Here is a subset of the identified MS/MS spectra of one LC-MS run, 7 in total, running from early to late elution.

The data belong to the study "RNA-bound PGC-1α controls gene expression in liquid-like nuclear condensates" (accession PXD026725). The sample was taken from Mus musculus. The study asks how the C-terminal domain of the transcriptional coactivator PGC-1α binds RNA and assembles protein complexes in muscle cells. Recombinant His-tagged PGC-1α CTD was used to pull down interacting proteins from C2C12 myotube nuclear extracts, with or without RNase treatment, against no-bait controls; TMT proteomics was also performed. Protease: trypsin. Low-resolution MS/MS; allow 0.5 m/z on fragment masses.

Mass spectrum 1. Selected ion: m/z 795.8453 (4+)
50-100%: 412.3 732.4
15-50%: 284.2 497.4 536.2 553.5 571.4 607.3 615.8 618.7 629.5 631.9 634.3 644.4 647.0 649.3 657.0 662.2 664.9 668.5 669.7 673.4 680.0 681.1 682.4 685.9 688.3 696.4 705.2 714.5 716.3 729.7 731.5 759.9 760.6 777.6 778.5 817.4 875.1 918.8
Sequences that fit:
- AAAQTQPADSSDDSSDDSDSSSEEEKKPPAK | 90%
Observed mass: 3179.352 Da
Residues whose order the peaks leave open: A1-Q6, P7-S14, S18-E25, P28-K31
Assigned peaks:
412.3,y4
571.4,b6
668.5,y6
716.3,y13++ or b15++
759.9,y14++
817.4,y15++
875.1,y16++
918.8,y17++

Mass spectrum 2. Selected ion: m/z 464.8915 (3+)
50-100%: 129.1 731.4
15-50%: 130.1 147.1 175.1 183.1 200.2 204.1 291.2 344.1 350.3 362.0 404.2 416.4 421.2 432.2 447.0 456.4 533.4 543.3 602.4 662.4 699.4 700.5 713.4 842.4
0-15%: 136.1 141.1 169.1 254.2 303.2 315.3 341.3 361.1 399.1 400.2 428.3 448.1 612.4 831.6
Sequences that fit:
- RPSSDSTEELSGK | 99%
Observed mass: 1391.653 Da
Residues whose order the peaks leave open: R1-P2, S6-T7
Assigned peaks:
129.1,a1 or y1-H2O
147.1,y1
204.1,y2
254.2,b2
291.2,y3
341.3,b3
404.2,y4
428.3,b4
533.4,y5
543.3,b5
662.4,y6
713.4,b7-H2O
731.4,b7
842.4,b8-H2O

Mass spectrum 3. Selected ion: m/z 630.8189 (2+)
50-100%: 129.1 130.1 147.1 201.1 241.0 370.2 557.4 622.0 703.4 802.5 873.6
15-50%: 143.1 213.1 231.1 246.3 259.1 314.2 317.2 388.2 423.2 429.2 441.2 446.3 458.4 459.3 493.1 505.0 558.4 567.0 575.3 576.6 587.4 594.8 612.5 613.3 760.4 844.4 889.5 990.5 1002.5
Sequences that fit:
- EEEAVKEEAVK | 99%
Observed mass: 1259.623 Da
Residues whose order the peaks leave open: none
Assigned peaks:
129.1,y1-H2O
147.1,y1
231.1,a2
241.0,b2-H2O
246.3,y2
259.1,b2
317.2,y3
370.2,b3-H2O
388.2,b3
441.2,b4-H2O
446.3,y4
459.3,b4
575.3,y5
622.0,p-H2O++
703.4,y6
802.5,y7
873.6,y8
1002.5,y9

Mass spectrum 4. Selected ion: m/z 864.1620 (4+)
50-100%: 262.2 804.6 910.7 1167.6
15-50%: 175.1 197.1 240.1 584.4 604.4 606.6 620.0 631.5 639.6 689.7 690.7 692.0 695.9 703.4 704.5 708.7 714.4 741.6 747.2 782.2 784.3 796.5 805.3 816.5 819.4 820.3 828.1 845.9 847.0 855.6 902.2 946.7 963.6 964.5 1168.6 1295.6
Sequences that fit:
- SSLGKTELFSQEQQAPDPSQGAPNTNHNLDSR | 90%
Observed mass: 3452.619 Da
Residues whose order the peaks leave open: S1-E7, S10-A15, P16-D17, P18-Q20, P23-T25, N26-H27, N28-D30, S31-R32
Assigned peaks:
175.1,y1 or b2
262.2,y2
584.4,y10++
604.4,y5
620.0,y11++
703.4,b7
704.5,b7 isotope
804.6,y15++
816.5,b8
855.6,y7
910.7,y17++
963.6,b9
964.5,b9 isotope
1167.6,y10
1168.6,y10 isotope
1295.6,y12

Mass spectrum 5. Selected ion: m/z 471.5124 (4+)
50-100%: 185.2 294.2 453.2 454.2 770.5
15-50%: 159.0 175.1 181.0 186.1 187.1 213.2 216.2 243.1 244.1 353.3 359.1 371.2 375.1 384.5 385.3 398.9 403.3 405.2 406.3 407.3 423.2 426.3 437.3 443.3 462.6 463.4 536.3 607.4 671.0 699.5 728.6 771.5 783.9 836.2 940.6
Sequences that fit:
- LVSQDGKSKGIAYIEFK | 99%
Observed mass: 1882.020 Da
Residues whose order the peaks leave open: L1-V2, S3-Q4, G6-K9, G10-I11, F16-K17
Assigned peaks:
185.2,a2
213.2,b2
294.2,y2
405.2,y3-H2O
423.2,y3
536.3,y4
671.0,y12++
699.5,y5
728.6,y13++
770.5,y6
771.5,y6 isotope
836.2,y15++
940.6,y8

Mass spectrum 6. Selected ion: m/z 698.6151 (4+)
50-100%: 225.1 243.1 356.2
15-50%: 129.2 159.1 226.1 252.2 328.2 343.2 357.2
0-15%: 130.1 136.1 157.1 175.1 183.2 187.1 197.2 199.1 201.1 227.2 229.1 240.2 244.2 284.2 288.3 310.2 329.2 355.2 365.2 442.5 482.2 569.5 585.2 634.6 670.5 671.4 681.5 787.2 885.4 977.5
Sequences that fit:
- QQANHPYWADSVKQLLAEGINRPR | 90%
Observed mass: 2790.431 Da
Residues whose order the peaks leave open: Q1-A3, N4-Y7, W8-P23
Assigned peaks:
136.1,Imm-Y
157.1,y1-H2O
159.1,Imm-W
175.1,y1
229.1,a2
310.2,b3-H2O
328.2,b3
977.5,y17++

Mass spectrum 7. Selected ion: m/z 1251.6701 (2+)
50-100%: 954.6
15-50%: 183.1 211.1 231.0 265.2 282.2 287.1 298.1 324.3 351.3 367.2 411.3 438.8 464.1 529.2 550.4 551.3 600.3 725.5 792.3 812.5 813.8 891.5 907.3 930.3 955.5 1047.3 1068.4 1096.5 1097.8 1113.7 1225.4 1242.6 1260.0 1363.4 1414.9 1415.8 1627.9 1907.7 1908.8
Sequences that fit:
- LAPLLSPPSPDGDSTLESPTGPLLK | 90%
Observed mass: 2501.326 Da
Residues whose order the peaks leave open: L1-P3, L4-S6, P7-S9, P10-D11, G12-E17, P19-K25
Assigned peaks:
265.2,b3-NH3
282.2,b3
367.2,a4
725.5,y7
812.5,y8
813.8,y16++
954.6,y19++
1414.9,y14
1415.8,y14 isotope
1907.7,y19
1908.8,y19 isotope